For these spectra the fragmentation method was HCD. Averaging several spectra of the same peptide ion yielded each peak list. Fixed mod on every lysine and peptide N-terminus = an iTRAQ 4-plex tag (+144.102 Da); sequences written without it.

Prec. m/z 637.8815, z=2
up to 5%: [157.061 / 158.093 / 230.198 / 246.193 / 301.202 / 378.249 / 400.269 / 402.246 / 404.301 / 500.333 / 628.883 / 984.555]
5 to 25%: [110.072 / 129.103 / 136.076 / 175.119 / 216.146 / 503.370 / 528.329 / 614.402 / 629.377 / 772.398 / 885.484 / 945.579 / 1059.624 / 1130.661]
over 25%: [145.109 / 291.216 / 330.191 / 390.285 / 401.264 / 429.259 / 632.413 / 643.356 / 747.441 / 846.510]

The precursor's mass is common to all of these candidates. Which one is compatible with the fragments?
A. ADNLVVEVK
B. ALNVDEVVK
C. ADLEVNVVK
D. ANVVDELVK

The answer is D. Matched b and y ions stand at 6 for A, 6 for B, 6 for C and 16 for D.

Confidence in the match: 0.99
Ion assignments:
whole tag 145.109
b1 216.146
y1 291.216
b2 330.191
y2 390.285
a3 401.264
b3 429.259
a4 500.333
y3 503.370
b4 528.329
y4-H2O 614.402
prec-H2O^2 628.883
prec-NH3^2 629.377
y4 632.413
b5 643.356
y5 747.441
b6 772.398
y6 846.510
b7 885.484
y7 945.579
b8 984.555
y8 1059.624